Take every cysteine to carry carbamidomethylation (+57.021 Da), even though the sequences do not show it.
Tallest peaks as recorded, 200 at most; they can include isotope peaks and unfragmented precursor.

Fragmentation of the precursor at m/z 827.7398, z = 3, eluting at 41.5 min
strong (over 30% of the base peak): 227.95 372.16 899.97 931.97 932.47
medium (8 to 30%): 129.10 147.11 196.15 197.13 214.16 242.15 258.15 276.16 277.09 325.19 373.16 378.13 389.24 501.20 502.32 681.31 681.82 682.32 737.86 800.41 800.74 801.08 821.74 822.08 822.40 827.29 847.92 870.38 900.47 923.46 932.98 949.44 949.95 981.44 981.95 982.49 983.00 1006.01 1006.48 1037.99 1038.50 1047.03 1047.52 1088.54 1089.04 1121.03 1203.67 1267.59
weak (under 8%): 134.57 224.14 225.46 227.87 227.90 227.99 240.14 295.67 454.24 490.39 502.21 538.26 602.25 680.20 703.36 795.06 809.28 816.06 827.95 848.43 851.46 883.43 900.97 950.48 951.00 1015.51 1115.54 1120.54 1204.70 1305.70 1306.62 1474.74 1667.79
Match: QLM[Oxidation]ETPANEM[Oxidation]TPTRFAEIIEK (99%)
Elemental formula: C106H173N27O37S2
Calculated mass: 2480.1927 Da
Share of listed intensity explained: 58%
Measured neutral mass: 2480.198 Da
Fragment assignments: 147.11 y1 | 276.16 y2 | 389.24 y3 | 502.32 y4 | 1203.67 y10 | 847.92 y14^2+ | 883.43 y15^2+ | 931.97 y16^2+ | 982.49 y17^2+ | 1047.03 y18^2+ | 1120.54 y19^2+ | 242.15 b2 | 129.10 y1-H2O | 258.15 y2-H2O | 899.97 y16-CH4SO^2+ | 923.46 y16-NH3^2+ | 224.14 b2-H2O | 325.19 b3-CH4SO | 372.16 b3-NH3 | 501.20 b4-NH3 | 602.25 b5-NH3 | 981.44 b17-H2O^2+ | 1037.99 b18-H2O^2+ | 214.16 a2 | 821.74 p-H2O^3+ | 277.09 internal-M[Oxidation]E | 378.13 internal-M[Oxidation]ET | 373.16 b3-NH3 iso1 | 822.08 p-H2O^3+ iso1 | 900.47 y16-CH4SO^2+ iso1 | 900.97 y16-CH4SO^2+ iso2 | 932.47 y16^2+ iso1 | 932.98 y16^2+ iso2 | 981.95 b17-H2O^2+ iso1 | 1038.50 b18-H2O^2+ iso1 | 1121.03 y19^2+ iso1

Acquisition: The study's record names Mus musculus and Heterocephalus glaber. Digestion was done with trypsin. MS instrument: Orbitrap Exploris 480 | fragmentation: HCD.